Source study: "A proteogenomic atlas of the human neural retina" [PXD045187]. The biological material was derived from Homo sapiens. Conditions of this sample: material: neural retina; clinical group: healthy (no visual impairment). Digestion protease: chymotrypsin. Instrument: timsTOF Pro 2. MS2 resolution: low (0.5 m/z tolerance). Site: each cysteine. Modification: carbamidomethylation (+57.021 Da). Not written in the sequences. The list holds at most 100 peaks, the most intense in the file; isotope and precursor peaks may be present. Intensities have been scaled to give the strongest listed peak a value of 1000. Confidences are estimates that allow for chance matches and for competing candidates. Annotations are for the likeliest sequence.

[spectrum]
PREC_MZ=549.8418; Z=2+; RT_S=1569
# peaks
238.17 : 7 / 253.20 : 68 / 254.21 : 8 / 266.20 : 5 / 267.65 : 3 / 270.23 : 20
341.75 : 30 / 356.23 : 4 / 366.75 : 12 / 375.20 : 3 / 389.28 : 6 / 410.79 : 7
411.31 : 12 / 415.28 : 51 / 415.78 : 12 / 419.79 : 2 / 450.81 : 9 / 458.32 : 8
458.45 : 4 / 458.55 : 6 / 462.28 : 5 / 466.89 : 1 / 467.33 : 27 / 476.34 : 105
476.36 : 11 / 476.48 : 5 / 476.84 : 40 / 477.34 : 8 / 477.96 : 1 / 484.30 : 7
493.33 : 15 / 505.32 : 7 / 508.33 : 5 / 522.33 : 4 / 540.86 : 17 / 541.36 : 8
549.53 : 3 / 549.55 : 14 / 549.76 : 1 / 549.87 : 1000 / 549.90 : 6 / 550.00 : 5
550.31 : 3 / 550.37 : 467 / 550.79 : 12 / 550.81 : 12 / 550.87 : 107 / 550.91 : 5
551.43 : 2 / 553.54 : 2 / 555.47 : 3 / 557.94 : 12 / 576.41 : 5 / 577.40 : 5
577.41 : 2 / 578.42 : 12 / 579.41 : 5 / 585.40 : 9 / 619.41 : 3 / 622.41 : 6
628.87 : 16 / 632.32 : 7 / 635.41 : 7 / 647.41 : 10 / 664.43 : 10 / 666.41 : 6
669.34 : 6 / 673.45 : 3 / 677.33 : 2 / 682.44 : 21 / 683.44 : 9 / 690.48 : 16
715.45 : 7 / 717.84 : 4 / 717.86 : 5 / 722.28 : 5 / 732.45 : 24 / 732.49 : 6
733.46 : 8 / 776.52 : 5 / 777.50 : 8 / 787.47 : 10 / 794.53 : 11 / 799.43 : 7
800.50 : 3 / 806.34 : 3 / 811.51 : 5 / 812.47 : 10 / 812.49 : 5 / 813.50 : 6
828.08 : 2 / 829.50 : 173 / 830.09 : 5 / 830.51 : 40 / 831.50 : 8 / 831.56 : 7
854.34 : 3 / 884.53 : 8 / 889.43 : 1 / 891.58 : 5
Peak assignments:
522.33	y4
635.41	y5 +I
732.45	y6 +P
829.50	y7 +P
415.28	y7++
493.33	y8++ +R
270.23	b2 +LR
690.48	b6
777.50	b7 +S
467.33	b8++ +R
505.32	y4-NH3
715.45	y6-NH3
811.51	y7-H2O
812.47	y7-NH3
253.20	b2-NH3
540.86	parent-H2O++
Possible sequences: {"LRPPIISRF": "99%"}
Molecular formula: C52H87N15O11
Calculated mass: 1097.6709 Da
Matched intensity: 17%
Bond coverage: 8 of 8
Protein: Retinoschisin (RS1, O15537)
Position in protein: 190-198
Species: Homo sapiens
Observed mass: 1097.669 Da
Order not fixed by the main ion series: none